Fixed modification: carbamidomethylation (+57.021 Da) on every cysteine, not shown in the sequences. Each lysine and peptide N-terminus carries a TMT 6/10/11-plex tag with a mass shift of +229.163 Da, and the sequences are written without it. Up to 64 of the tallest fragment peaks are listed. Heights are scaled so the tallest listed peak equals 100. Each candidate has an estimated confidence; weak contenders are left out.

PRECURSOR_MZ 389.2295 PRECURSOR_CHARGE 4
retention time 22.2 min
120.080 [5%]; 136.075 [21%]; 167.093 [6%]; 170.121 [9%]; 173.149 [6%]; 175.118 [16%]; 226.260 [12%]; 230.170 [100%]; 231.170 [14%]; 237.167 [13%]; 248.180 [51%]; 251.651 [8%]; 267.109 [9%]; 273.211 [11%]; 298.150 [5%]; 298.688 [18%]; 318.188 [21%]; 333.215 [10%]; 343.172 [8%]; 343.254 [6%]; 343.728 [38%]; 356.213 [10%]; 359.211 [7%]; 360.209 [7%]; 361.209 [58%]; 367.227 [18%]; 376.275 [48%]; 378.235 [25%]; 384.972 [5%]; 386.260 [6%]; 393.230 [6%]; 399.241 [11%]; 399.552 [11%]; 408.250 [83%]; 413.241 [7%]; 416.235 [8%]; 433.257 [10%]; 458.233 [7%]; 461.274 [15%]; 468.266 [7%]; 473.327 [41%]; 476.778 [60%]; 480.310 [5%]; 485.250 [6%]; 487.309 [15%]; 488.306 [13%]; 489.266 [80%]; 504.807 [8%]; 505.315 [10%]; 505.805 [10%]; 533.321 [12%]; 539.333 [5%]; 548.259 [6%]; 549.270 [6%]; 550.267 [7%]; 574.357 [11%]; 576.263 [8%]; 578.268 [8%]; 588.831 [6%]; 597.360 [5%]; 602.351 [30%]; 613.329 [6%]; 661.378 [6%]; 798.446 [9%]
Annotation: 376.275 is y1; 473.327 is y2; 237.167 is y2^2+; 343.728 is y4^2+; 408.250 is y5^2+; 476.778 is y6^2+; 318.188 is y6^3+; 533.321 is y7^2+; 361.209 is b1; 489.266 is b2; 602.351 is b3; 399.241 is y5-H2O^2+; 468.266 is y6-NH3^2+; 588.831 is y8-NH3^2+; 333.215 is a1; 461.274 is a2; 574.357 is a3; 384.972 is prec-NH3^4+; 267.109 is internal HE; 343.172 is internal EGR; 230.170 is whole tag
Best candidate: MQLHEGRPK (confidence 0.99)
Modifications: only the fixed ones | Elemental formula: C62[13C]8H118N18[15N]2O17S | Monoisotopic mass: 1552.8914 Da | Precursor mass error: -1.6 ppm | Bonds covered: 7 of 8 | Source protein: Chromodomain-helicase-DNA-binding protein 9 (CHD9, Q3L8U1) | Protein positions: 2530-2538 | Protein's organism: Homo sapiens | Precursor neutral mass: 1552.889 Da | Order not fixed by the main ion series: G6-R7

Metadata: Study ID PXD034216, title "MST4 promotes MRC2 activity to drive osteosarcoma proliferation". The sample under study is from Homo sapiens. Recorded for this sample: strain: SaOS-2; material: osteosarcoma cells; tmt mix: MST4 overexpression and empty vector control, three replicates each. The digestion used trypsin. Spectra from Orbitrap Fusion, fragmentation method HCD.